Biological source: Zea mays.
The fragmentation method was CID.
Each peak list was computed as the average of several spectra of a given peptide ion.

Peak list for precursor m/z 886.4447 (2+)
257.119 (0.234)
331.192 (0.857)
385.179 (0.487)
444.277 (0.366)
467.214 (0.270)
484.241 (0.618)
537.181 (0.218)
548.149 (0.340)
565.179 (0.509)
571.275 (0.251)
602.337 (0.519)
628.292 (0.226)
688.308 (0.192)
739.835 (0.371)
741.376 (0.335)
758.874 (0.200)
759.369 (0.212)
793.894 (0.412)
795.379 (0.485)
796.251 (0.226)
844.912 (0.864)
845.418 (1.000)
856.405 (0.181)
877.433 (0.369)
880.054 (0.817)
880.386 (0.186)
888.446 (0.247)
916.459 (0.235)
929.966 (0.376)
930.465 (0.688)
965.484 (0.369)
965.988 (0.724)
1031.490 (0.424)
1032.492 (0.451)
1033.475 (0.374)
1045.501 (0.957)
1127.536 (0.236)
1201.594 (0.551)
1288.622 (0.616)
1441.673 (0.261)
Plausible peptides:
#1 NAAAGVSGLN(+0.98)AGN(+0.98)AASIPSK, high, 99%
PTMs: deamidation on N10 and deamidation on N13; Protein: Non-specific lipid-transfer protein (P19656); Protein positions: 82-101; Protein's organism: Zea mays; Order not fixed by the main ion series: N1-A2, A4-G5, G12-A14, A15-S16, P18-K20
Assignments: 331.192 = y3, 444.277 = y4, 602.337 = y6, 845.418 = y9, 916.459 = y10, 1031.490 = y11, 1201.594 = y13, 1288.622 = y14, 793.894 = y18^2+, 257.119 = b3, 385.179 = b5, 484.241 = b6, 571.275 = b7, 628.292 = b8, 741.376 = b9, 856.405 = b10, 1441.673 = b17, 1127.536 = y12-17, 467.214 = b6-17, 877.433 = prec-18^2+, 1032.492 = y11 isotope